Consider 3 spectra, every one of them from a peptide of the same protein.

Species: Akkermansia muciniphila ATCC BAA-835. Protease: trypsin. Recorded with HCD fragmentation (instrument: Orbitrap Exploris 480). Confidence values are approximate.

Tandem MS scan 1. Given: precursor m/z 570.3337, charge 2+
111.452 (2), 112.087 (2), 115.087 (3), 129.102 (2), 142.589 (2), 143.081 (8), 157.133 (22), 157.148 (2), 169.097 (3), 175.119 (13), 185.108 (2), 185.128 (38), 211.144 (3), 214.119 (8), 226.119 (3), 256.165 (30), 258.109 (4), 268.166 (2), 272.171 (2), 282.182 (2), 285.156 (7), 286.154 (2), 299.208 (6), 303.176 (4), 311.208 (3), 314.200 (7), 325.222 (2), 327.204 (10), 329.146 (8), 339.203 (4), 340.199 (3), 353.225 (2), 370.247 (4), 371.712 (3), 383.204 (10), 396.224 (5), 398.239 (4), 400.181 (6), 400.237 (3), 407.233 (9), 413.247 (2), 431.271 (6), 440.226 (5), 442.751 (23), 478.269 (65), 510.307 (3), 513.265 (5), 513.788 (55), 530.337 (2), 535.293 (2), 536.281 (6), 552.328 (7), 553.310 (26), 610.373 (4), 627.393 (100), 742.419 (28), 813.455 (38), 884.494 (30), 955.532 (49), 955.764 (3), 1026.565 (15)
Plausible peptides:
* IAAAADPVKQR, very strong, 99%
Assigned peaks:
111.452 2 ?
112.087 2 imm. R-NH3
115.087 3 AA-CO internal
129.102 2 ?
142.589 2 ?
143.081 8 AA internal
157.133 22 a2
157.148 2 ?
169.097 3 ?
175.119 13 y1
185.108 2 ?
185.128 38 b2
211.144 3 ?
214.119 8 AAA internal
226.119 3 ?
256.165 30 b3
258.109 4 AAD internal
268.166 2 ?
272.171 2 ?
282.182 2 ?
285.156 7 AAAA internal
286.154 2 y2-NH3
299.208 6 a4
303.176 4 y2
311.208 3 ?
314.200 7 y5++
325.222 2 PVK internal
327.204 10 b4
329.146 8 AAAD internal
339.203 4 ?
340.199 3 ?
353.225 2 ?
370.247 4 a5
371.712 3 y6++
383.204 10 ?
396.224 5 ?
398.239 4 b5
400.181 6 ?
400.237 3 ?
407.233 9 y7++
413.247 2 ?
431.271 6 y3
440.226 5 ?
442.751 23 y8++
478.269 65 y9++
510.307 3 ?
513.265 5 b6
513.788 55 y10++
530.337 2 y4
535.293 2 ?
536.281 6 ?
552.328 7 ?
553.310 26 ?
610.373 4 ?
627.393 100 y5
742.419 28 y6
813.455 38 y7
884.494 30 y8
955.532 49 y9
955.764 3 ?
1026.565 15 y10

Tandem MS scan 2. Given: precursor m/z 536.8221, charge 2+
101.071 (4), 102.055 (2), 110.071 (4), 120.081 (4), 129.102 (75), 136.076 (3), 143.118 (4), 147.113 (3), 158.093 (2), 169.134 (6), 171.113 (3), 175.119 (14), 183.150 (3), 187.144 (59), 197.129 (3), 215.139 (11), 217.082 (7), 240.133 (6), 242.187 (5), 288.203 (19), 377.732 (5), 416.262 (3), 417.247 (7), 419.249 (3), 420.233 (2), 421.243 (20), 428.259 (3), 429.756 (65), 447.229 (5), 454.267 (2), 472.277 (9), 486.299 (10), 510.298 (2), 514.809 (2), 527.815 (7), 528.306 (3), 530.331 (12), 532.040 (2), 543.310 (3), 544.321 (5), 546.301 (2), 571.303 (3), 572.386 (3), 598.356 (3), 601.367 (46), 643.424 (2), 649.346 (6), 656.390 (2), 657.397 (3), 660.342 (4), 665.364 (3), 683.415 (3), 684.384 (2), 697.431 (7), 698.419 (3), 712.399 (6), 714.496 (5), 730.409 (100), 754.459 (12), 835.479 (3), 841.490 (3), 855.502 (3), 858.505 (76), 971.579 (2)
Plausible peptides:
* TLKEALELR, very strong, 99%
Assigned peaks:
101.071 4 ?
102.055 2 imm. E
110.071 4 ?
120.081 4 ?
129.102 75 ?
136.076 3 ?
143.118 4 ?
147.113 3 ?
158.093 2 y1-NH3
169.134 6 ?
171.113 3 ?
175.119 14 y1
183.150 3 ?
187.144 59 a2
197.129 3 b2-H2O
215.139 11 b2
217.082 7 ?
240.133 6 ?
242.187 5 LK internal
288.203 19 y2
377.732 5 ?
416.262 3 ?
417.247 7 y3
419.249 3 ?
420.233 2 ?
421.243 20 y7-NH3++
428.259 3 ?
429.756 65 y7++
447.229 5 ?
454.267 2 b4-H2O
472.277 9 b4
486.299 10 y8++
510.298 2 ?
514.809 2 ?
527.815 7 p-H2O++
528.306 3 p-NH3++
530.331 12 y4
532.040 2 ?
543.310 3 b5
544.321 5 ?
546.301 2 ?
571.303 3 ?
572.386 3 ?
598.356 3 ?
601.367 46 y5
643.424 2 ?
649.346 6 ?
656.390 2 b6
657.397 3 ?
660.342 4 ?
665.364 3 ?
683.415 3 ?
684.384 2 ?
697.431 7 ?
698.419 3 ?
712.399 6 y6-H2O
714.496 5 ?
730.409 100 y6
754.459 12 ?
835.479 3 ?
841.490 3 ?
855.502 3 ?
858.505 76 y7
971.579 2 y8

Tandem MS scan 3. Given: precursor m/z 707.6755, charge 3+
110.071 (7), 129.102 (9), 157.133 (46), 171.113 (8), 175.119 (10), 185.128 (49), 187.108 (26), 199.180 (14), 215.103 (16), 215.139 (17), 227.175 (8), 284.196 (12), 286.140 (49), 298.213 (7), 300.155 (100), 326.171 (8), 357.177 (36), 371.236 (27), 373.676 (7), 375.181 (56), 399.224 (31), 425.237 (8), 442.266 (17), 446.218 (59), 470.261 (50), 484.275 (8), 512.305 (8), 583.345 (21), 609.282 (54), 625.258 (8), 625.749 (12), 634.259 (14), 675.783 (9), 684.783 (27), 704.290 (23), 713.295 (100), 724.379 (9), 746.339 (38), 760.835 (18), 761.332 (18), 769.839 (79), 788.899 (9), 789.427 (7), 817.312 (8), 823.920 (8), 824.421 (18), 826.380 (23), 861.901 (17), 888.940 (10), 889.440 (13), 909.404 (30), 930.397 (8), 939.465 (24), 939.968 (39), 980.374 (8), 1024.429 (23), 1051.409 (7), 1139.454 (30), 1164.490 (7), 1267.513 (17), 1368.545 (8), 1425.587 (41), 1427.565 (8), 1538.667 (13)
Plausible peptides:
* LADVAIIGTQDDYHYAPCR, very strong, 99%
Assigned peaks:
110.071 7 imm. H
129.102 9 ?
157.133 46 a2
171.113 8 VA internal
175.119 10 y1
185.128 49 b2
187.108 26 DV-CO internal
199.180 14 II-CO internal
215.103 16 DV internal
215.139 17 ?
227.175 8 II internal
284.196 12 VAI internal
286.140 49 ADV internal
298.213 7 AII internal
300.155 100 b3
326.171 8 ?
357.177 36 ADVA internal
371.236 27 ?
373.676 7 y6++
375.181 56 y3
399.224 31 b4
425.237 8 ?
442.266 17 a5
446.218 59 y4
470.261 50 b5
484.275 8 ?
512.305 8 ?
583.345 21 b6
609.282 54 y5
625.258 8 y10-H2O++
625.749 12 y10-NH3++
634.259 14 y10++
675.783 9 y11-H2O++
684.783 27 y11++
704.290 23 y12-H2O++
713.295 100 y12++
724.379 9 ?
746.339 38 y6
760.835 18 y13-H2O++
761.332 18 y13-NH3++
769.839 79 y13++
788.899 9 ?
789.427 7 ?
817.312 8 ?
823.920 8 ?
824.421 18 ?
826.380 23 y14++
861.901 17 y15++
888.940 10 ?
889.440 13 ?
909.404 30 y7
930.397 8 ?
939.465 24 ?
939.968 39 ?
980.374 8 ?
1024.429 23 y8
1051.409 7 ?
1139.454 30 y9
1164.490 7 ?
1267.513 17 y10
1368.545 8 ?
1425.587 41 y12
1427.565 8 ?
1538.667 13 y13

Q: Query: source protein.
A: Oxidoreductase domain protein (Amuc_2166, B2UPU5).

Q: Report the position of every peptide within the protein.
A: IAAAADPVKQR (34-44), LADVAIIGTQDDYHYAPCR (75-93), TLKEALELR (111-119).

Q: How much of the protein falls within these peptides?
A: They cover 9% of the protein, 39 of its 440 residues.